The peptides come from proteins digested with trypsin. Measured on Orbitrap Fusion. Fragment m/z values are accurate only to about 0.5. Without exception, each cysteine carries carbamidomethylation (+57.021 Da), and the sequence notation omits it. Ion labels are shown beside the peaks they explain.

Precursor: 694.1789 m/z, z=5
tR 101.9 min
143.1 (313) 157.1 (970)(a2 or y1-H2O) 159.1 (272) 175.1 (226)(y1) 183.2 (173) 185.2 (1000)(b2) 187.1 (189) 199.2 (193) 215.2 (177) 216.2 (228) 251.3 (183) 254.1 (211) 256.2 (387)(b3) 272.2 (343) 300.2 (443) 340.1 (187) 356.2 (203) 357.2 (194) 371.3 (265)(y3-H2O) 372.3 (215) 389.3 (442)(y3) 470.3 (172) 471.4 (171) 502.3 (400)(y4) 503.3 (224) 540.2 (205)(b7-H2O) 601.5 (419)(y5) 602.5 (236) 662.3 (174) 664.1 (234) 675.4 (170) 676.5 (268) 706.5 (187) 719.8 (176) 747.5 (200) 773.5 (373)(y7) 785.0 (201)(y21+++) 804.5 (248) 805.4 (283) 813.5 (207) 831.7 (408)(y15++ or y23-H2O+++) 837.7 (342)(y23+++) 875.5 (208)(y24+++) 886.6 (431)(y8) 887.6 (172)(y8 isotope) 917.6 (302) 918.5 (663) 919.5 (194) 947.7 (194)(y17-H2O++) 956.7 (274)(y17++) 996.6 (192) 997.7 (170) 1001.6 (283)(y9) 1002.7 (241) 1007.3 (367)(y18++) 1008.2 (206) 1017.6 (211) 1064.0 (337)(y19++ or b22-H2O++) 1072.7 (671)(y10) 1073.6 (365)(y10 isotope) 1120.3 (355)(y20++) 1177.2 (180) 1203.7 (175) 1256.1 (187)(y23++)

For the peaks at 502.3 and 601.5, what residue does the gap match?
The spacing of 99.2 matches valine (V), whose residue mass is 99.1.

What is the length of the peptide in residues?
Residues: 34.

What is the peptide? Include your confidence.
#1 LAAAGSSASQLSALLLTHLHSDHIADLGDVIITR (almost certain, 99%)

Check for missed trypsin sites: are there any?
No missed cleavages.

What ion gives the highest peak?
The signal at m/z 185.2 corresponds to b2, namely the first 2 residues (LA), charge 1+.